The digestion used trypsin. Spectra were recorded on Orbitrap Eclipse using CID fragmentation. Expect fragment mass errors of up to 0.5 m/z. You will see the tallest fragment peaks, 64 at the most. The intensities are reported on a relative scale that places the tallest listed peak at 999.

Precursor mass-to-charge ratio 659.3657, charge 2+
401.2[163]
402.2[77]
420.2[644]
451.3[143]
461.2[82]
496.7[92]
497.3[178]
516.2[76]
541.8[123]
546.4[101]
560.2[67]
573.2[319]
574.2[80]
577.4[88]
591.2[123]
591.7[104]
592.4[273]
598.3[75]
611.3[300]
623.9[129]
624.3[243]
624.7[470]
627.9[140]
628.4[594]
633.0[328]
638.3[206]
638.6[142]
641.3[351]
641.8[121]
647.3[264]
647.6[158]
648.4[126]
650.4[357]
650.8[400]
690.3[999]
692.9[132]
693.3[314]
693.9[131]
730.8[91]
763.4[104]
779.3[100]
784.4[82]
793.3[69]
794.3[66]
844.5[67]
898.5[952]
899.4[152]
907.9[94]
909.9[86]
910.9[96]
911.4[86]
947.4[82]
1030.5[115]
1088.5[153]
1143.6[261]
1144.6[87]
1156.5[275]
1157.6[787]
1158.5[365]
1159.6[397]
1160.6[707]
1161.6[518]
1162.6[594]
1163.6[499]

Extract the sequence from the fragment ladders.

The 2+ precursor ion, m/z 659.3657, has neutral mass 1316.717 Da.

y series | from C-terminus | start H2O + H+ (19.018):
y 628.4: +609.4 = a stretch that the mass alone does not identify
y 784.4: +156.0 = a gap that fits R, or G + V (order open)
y 898.5: +114.1 = N
What remains between the final y ion and the whole peptide (MH+)? 419.2 = D with the terminal +304.21

In the b series, reading runs from the N-terminus and begins at a proton (1.007):
b1 420.2: +419.2 = D with the terminal +304.21
b3 591.2: +171.0 = a gap that fits G + N (order open)
b4 690.3: +99.1 = V
b6 844.5: +154.2 = a gap that fits G + P (order open)
b7 1030.5: +186.0 = W
b8 1143.6: +113.1 = L/I
Difference between MH+ less water and the last b ion: 156.1 = R

Between the cleavages of b 591.2 and y 784.4, by the precursor mass: 56.9 = G

These singly charged ions give only part of the sequence: (+304.21)-DNGV<gap 154.2>WLR. Leu and Ile weigh the same, so both are written L.

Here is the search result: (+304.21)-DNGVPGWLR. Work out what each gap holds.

- PG: calculated 154.074, observed 154.2
Calculated mass 1316.716 Da; observed 1316.717 Da.

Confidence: 99%
Ions assigned: {"628.4": "y5", "784.4": "y7", "898.5": "y8", "420.2": "b1", "591.2": "b3", "690.3": "b4", "844.5": "b6", "1030.5": "b7", "1143.6": "b8", "611.3": "y5-NH3", "516.2": "b2-H2O", "573.2": "b3-H2O", "650.8": "prec-H2O++", "899.4": "y8 isotope", "1144.6": "b8 isotope"}